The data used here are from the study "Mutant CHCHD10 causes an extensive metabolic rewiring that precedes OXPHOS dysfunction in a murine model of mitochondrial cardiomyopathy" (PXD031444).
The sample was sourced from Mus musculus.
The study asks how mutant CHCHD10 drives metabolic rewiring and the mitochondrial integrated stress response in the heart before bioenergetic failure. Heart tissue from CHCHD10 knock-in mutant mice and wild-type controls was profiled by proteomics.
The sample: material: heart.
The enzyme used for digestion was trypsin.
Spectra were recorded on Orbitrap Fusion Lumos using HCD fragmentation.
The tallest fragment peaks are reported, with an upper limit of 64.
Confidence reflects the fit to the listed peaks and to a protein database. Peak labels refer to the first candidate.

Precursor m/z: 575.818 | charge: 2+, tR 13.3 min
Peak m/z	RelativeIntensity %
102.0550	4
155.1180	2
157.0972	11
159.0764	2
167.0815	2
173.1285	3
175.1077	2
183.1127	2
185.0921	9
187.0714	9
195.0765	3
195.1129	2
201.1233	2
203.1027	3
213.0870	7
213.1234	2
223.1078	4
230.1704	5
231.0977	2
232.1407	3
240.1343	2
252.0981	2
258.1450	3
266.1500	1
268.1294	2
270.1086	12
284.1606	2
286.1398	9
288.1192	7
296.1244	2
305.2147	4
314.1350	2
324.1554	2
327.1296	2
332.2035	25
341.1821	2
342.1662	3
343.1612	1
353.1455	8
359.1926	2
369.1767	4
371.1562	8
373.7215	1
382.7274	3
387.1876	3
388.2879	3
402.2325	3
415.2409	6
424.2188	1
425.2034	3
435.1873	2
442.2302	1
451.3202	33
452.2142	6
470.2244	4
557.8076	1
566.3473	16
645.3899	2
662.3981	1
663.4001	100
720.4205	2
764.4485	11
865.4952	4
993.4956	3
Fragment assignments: Imm-E at 102.0550, b2 at 157.0972, internal GE-CO at 159.0764, internal TT-CO at 175.1077, internal PD-CO at 185.0921, internal GE at 187.0714, internal TT at 203.1027, internal PD at 213.0870, internal ET at 231.0977, a3 at 258.1450, b3-H2O at 268.1294, internal GET-H2O at 270.1086, b3 at 286.1398, internal GET at 288.1192, internal TPD-H2O at 296.1244, intact tag at 305.2147, internal TPD at 314.1350, a4 at 359.1926, b4-H2O at 369.1767, y4-H2O²⁺ at 373.7215, y4²⁺ at 382.7274, b4 at 387.1876, y1 at 451.3202, b5-H2O at 470.2244, y2 at 566.3473, y3-H2O at 645.3899, y3 at 663.4001, y4 at 764.4485, y5 at 865.4952
Best match: VGETTPDK(tmtpro)
Conf.: near certain, 99%
Matched intensity: 69%
Bond coverage: 6 of 7
Source protein: NADH dehydrogenase [ubiquinone] flavoprotein 2, mitochondrial (Ndufv2, Q9D6J6)
Protein's organism: Mus musculus
Residues the ladder does not order: V1-G2